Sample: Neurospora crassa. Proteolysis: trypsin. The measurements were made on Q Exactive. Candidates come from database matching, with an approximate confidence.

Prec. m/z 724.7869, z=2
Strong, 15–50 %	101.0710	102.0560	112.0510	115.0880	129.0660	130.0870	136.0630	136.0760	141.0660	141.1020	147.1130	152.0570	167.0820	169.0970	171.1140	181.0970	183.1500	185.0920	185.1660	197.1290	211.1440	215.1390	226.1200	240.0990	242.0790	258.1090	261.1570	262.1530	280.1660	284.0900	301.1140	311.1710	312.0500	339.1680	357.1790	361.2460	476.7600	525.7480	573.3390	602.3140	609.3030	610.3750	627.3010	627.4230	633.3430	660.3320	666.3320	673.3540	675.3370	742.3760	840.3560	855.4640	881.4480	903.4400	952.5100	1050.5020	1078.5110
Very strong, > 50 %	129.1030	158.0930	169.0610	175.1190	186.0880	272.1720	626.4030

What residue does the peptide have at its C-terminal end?
The residue is lysine (K).

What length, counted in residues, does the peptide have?
Length: 13 residues.

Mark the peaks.
186.0880 is b2, 129.1030 is y1-H2O, 169.0610 is b2-NH3, 158.0930 is a2, 147.1130 is y1, 525.7480 is y10-H3PO4++, 301.1140 is b3, 130.0870 is y1-NH3, 602.3140 is y6-H3PO4, 361.2460 is y3, 284.0900 is b3-NH3, 840.3560 is y8-H3PO4, 1050.5020 is y10-H3PO4, 673.3540 is y7-H3PO4

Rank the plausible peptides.
NADPLS(+79.97)AGS(+79.97)DTLK (95%)